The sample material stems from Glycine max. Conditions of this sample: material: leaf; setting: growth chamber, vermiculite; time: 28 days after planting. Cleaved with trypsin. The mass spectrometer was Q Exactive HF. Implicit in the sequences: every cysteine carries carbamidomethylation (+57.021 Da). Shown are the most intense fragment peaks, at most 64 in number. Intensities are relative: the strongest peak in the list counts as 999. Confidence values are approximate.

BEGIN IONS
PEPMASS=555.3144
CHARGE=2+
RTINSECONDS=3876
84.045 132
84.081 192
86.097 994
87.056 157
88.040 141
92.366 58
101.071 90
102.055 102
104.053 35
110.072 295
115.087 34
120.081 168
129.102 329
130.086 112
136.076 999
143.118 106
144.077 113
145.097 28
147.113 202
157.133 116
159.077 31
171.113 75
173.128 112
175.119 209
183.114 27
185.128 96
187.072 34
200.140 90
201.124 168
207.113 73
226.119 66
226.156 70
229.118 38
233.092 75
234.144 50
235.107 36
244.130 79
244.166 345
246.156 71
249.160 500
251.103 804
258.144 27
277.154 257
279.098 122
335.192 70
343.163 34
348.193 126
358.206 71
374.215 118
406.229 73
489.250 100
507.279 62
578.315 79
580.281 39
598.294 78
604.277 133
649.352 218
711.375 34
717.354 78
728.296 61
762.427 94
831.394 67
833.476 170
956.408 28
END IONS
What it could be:
1. LYAIAATATSK (confident, 99%)
PTMs: none; Theoretical neutral mass: 1108.6128 Da; Error: +1.3 ppm; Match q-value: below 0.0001; Neutral mass: 1108.614 Da; Order not fixed by the main ion series: L1-Y2
Matched peaks: 84.08 is Imm-K-NH3, 86.10 is Imm-L/I, 129.10 is y1-H2O, 130.09 is y1-NH3, 136.08 is Imm-Y, 147.11 is y1, 157.13 is AI-CO internal, 185.13 is AI internal, 207.11 is YA-CO internal, 226.12 is AAT-H2O internal, 234.14 is y2, 235.11 is YA internal, 244.13 is AAT internal, 249.16 is a2, 277.15 is b2, 335.19 is y3, 348.19 is b3, 406.23 is y4, 507.28 is y5, 578.32 is y6, 649.35 is y7, 762.43 is y8, 833.48 is y9